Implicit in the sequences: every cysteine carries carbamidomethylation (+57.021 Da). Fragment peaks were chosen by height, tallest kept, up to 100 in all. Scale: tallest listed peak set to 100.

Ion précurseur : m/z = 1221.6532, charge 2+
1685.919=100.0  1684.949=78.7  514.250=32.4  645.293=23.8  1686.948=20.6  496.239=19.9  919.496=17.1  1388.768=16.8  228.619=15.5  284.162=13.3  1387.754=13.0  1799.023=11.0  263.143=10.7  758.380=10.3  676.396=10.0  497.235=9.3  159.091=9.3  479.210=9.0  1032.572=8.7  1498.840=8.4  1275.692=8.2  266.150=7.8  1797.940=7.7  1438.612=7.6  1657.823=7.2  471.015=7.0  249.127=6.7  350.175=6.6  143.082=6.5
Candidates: {"(ac)-QLTEMLPSILNQLGADSLTSLR": "40%", "anything else": "60%"}
Observed mass: 2441.292 Da
Annotated peaks: 1684.949 (y16), 514.250 (b4), 645.293 (b5), 496.239 (b4-H2O), 919.496 (y9), 1388.768 (y13 M+1), 284.162 (b2), 1387.754 (y13), 758.380 (b6), 676.396 (y6), 1032.572 (y10), 266.150 (b2-H2O), 143.082 (a1)

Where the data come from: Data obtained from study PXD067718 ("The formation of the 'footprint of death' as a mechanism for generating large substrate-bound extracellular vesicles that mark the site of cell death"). In terms of species, the sample is from Homo sapiens. Recorded for this sample: strain: A431; treatment: BH3-mimetic cocktail (ABT-737 plus S63845); dose: 2.5 µM ABT-737, 0.5 µM S63845. Digested with trypsin. Note that the data were acquired on Orbitrap Eclipse with HCD fragmentation.